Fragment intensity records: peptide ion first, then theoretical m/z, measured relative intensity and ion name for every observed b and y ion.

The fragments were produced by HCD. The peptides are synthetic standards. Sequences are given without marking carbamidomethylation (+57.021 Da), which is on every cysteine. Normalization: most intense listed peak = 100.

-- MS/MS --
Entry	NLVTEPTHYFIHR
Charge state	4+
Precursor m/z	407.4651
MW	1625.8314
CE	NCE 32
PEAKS
(156.593 4) [y2^2+]  (175.119 36) [y1]  (228.134 17) [b2]  (291.489 6) [y6^3+]  (312.178 32) [y2]  (327.203 6) [b3]  (357.523 15) [y8^3+]  (368.200 8) [y5^2+]  (425.262 31) [y3]  (436.730 72) [y6^2+]
(487.254 28) [y7^2+]  (535.780 100) [y8^2+]  (572.330 58) [y4]  (600.301 2) [y9^2+]  (650.825 15) [y10^2+]  (735.394 82) [y5]  (872.453 25) [y6]  (973.500 11) [y7]  (1070.553 16) [y8]

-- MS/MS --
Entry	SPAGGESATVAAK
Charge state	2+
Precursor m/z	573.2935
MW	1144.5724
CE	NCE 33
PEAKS
(147.113 13) [y1]  (185.092 71) [b2]  (218.150 16) [y2]  (256.129 37) [b3]  (289.187 24) [y3]  (313.151 12) [b4]  (370.172 4) [b5]  (388.255 10) [y4]  (489.303 11) [y5]  (499.215 9) [b6]
(529.777 89) [y12^2+]  (560.340 10) [y6]  (586.247 1) [b7]  (647.372 31) [y7]  (657.284 2) [b8]  (758.332 4) [b9]  (776.415 11) [y8]  (833.436 30) [y9]  (857.400 3) [b10]  (890.458 100) [y10]
(928.437 2) [b11]  (961.495 86) [y11]  (1058.548 2) [y12]

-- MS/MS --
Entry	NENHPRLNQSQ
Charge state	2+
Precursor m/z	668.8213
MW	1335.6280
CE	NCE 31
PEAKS
(147.076 10) [y1]  (234.108 12) [y2]  (244.093 20) [b2]  (358.136 8) [b3]  (362.167 2) [y3]  (488.241 4) [b8^2+]  (490.257 14) [y8^2+]  (495.195 28) [b4]  (547.279 20) [y9^2+]  (552.271 22) [b9^2+]
(592.247 4) [b5]  (595.787 26) [b10^2+]  (611.800 6) [y10^2+]  (745.395 6) [y6]  (748.349 2) [b6]  (842.448 100) [y7]  (861.433 4) [b7]  (975.476 4) [b8]  (979.507 16) [y8]  (1093.550 12) [y9]
(1103.534 6) [b9]  (1190.566 4) [b10]

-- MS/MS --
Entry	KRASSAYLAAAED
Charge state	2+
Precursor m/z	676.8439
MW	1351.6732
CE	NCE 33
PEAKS
(134.045 12) [y1]  (263.087 32) [y2]  (285.203 2) [b2]  (334.124 18) [y3]  (356.240 2) [b3]  (382.706 15) [b7^2+]  (405.162 10) [y4]  (439.248 43) [b8^2+]  (443.272 2) [b4]  (474.767 100) [b9^2+]
(476.199 4) [y5]  (510.285 74) [b10^2+]  (530.305 2) [b5]  (545.804 26) [b11^2+]  (601.342 14) [b6]  (610.325 14) [b12^2+]  (764.405 30) [b7]  (877.489 32) [b8]  (948.526 43) [b9]  (1019.563 34) [b10]
(1090.600 23) [b11]

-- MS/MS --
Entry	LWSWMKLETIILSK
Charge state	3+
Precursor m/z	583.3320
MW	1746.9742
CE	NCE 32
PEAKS
(147.113 26) [y1]  (234.145 51) [y2]  (300.171 40) [b2]  (347.229 36) [y3]  (387.203 7) [b3]  (460.313 22) [y4]  (522.837 14) [y9^2+]  (573.397 9) [y5]  (588.357 26) [y10^2+]  (674.445 16) [y6]
(681.397 12) [y11^2+]  (724.913 100) [y12^2+]  (803.487 25) [y7]  (817.952 34) [y13^2+]  (916.571 48) [y8]  (1044.666 30) [y9]  (1175.707 22) [y10]  (1288.676 4) [b10]

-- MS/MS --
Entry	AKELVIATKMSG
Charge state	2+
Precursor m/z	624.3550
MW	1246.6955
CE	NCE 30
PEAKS
(163.071 24) [y2]  (200.139 77) [b2]  (294.112 15) [y3]  (329.182 54) [b3]  (422.207 32) [y4]  (442.266 41) [b4]  (523.254 39) [y5]  (541.334 54) [b5]  (543.323 21) [b10^2+]  (586.839 19) [b11^2+]
(588.836 13) [y11^2+]  (594.292 62) [y6]  (654.419 28) [b6]  (707.376 100) [y7]  (725.456 12) [b7]  (806.444 53) [y8]  (826.503 19) [b8]  (919.528 31) [y9]  (954.598 9) [b9]  (1048.571 54) [y10]
(1085.639 7) [b10]

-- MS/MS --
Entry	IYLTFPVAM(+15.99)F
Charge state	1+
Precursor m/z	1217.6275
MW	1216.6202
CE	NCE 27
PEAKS
(277.155 5) [b2]  (313.122 5) [y2]  (384.159 11) [y3]  (390.239 2) [b3]  (483.227 1) [y4]  (491.286 3) [b4]  (580.280 100) [y5]  (638.355 4) [b5]  (727.348 19) [y6]  (735.408 2) [b6]
(828.396 2) [y7]  (834.476 1) [b7]  (905.513 2) [b8]  (941.480 1) [y8]  (1052.548 2) [b9]

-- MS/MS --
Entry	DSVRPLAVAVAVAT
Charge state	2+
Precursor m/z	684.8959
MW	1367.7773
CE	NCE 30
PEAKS
(120.066 6) [y1]  (191.103 9) [y2]  (290.171 2) [y3]  (361.208 1) [y4]  (419.743 21) [b8^2+]  (455.261 100) [b9^2+]  (458.236 2) [b4]  (504.795 80) [b10^2+]  (540.314 43) [b11^2+]  (589.848 3) [b12^2+]
(739.410 6) [b7]  (838.478 19) [b8]  (909.515 63) [b9]  (1008.584 19) [b10]  (1079.621 45) [b11]  (1178.689 14) [b12]

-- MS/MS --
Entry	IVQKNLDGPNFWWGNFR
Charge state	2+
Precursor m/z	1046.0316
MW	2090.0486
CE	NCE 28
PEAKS
(175.119 7) [y1]  (213.160 8) [b2]  (322.187 5) [y2]  (341.218 26) [b3]  (436.230 4) [y3]  (469.313 9) [b4]  (493.252 28) [y4]  (583.356 19) [b5]  (679.331 27) [y5]  (696.440 19) [b6]
(811.467 75) [b7]  (865.410 20) [y6]  (868.489 6) [b8]  (875.926 27) [y14^2+]  (939.955 40) [y15^2+]  (989.490 12) [y16^2+]  (1012.479 8) [y7]  (1223.574 18) [y9]  (1226.653 4) [b11]  (1280.596 100) [y10]
(1395.623 30) [y11]  (1412.732 4) [b12]  (1508.707 12) [y12]  (1598.811 2) [b13]  (1622.750 17) [y13]

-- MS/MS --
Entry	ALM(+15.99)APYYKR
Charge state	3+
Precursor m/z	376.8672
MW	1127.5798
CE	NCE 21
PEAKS
(175.119 2) [y1]  (185.128 13) [b2]  (303.214 2) [y2]  (332.164 2) [b3]  (363.700 22) [y5^2+]  (399.219 24) [y6^2+]  (466.277 4) [y3]  (472.737 100) [y7^2+]  (529.279 16) [y8^2+]  (629.341 3) [y4]
(726.393 28) [y5]  (797.430 4) [y6]